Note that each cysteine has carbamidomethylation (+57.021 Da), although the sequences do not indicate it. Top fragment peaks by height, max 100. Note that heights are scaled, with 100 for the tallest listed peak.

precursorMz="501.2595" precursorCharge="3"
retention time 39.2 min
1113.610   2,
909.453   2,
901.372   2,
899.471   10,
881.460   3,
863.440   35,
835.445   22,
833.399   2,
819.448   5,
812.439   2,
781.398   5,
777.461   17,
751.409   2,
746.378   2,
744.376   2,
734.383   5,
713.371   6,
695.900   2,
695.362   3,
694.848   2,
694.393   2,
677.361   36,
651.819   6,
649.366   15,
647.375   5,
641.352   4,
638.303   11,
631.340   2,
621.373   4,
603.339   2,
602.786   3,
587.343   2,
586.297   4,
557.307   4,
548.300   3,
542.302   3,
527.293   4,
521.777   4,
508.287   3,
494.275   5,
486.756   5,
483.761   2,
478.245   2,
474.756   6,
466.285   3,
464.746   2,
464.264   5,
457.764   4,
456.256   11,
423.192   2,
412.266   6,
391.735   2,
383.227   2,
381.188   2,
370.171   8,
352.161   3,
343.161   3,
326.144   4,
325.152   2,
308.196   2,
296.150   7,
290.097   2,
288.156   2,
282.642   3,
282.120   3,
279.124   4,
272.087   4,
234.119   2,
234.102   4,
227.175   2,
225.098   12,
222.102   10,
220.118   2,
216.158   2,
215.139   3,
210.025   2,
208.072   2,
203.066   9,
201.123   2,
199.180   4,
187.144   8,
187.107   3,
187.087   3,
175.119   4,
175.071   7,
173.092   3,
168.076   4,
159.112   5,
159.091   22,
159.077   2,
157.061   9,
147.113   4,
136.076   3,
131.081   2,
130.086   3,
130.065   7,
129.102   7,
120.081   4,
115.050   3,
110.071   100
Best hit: SDSVTISVWN[Deamidated]HKK, 0.98
Modified residues: deamidation on N10 | Matched intensity: 33% | Cleavages seen: 9 of 12 | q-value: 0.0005 | Protein: E3 ubiquitin-protein ligase SMURF2 (SMURF2, Q9HAU4) | Organism: Homo sapiens | Neutral mass: 1500.757 Da
Annotated peaks: {"Imm-H": 110.07, "y1-18": 129.10, "y1-17": 130.09, "y1": 147.11, "Imm-W": 159.09, "a2": 175.07, "b2": 203.07, "b3-18": 272.09, "SVT internal": 288.16, "b3": 290.10, "N[Deamidated]HK internal": 381.19, "y3": 412.27, "y4": 527.29, "y9-18(2+)": 548.30, "y9(2+)": 557.31, "y11-18(2+)": 641.35, "y5": 713.37, "y6": 812.44, "y7-18": 881.46, "y7": 899.47, "y9": 1113.61}

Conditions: The biological material was derived from Homo sapiens. Conditions of this sample: strain: HEK-293T; material: cells. Proteins were digested with trypsin. Which instrument and fragmentation? Q Exactive and HCD.